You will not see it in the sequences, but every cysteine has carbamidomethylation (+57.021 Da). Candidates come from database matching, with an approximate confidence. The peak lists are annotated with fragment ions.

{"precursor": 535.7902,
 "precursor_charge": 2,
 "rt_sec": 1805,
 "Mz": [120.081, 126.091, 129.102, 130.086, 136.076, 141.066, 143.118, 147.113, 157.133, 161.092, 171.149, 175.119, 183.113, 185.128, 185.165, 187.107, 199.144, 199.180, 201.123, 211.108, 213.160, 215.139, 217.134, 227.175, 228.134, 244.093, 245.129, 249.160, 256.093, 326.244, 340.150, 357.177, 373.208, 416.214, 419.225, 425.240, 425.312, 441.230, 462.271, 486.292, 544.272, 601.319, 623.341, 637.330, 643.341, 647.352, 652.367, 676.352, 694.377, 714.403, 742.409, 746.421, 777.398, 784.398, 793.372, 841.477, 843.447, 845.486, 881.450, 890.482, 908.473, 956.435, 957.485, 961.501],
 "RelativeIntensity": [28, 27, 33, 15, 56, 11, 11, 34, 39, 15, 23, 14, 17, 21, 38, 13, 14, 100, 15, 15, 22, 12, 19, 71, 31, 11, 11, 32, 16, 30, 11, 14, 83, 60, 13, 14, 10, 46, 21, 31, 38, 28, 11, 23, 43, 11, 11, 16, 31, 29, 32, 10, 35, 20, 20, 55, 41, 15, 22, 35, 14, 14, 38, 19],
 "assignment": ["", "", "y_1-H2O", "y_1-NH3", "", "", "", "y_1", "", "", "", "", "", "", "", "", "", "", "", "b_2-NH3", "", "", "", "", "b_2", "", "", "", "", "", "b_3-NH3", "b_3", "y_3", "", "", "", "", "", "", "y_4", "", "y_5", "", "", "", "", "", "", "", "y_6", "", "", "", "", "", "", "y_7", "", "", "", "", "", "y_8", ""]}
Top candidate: INELDLPEK [99%]
Error: +0.3 ppm; Share of listed intensity explained: 24%; Cleavages seen: 7 of 8; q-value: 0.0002; Measured neutral mass: 1069.566 Da; Residues whose order the peaks leave open: P7-E8
Another precursor seems to contribute: IIVVVGAPGDK (2+, m/z 534.33): 227.18 (b_2); 326.24 (b_3); 416.21 (y_4); 425.31 (b_4); 544.27 (y_6); 643.34 (y_7); 742.41 (y_8); 841.48 (y_9)

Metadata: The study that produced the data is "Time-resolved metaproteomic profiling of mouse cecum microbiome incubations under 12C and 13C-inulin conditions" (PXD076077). The proteins underwent trypsin digestion. The mass spectrometer used was Orbitrap Fusion, with HCD as the fragmentation method.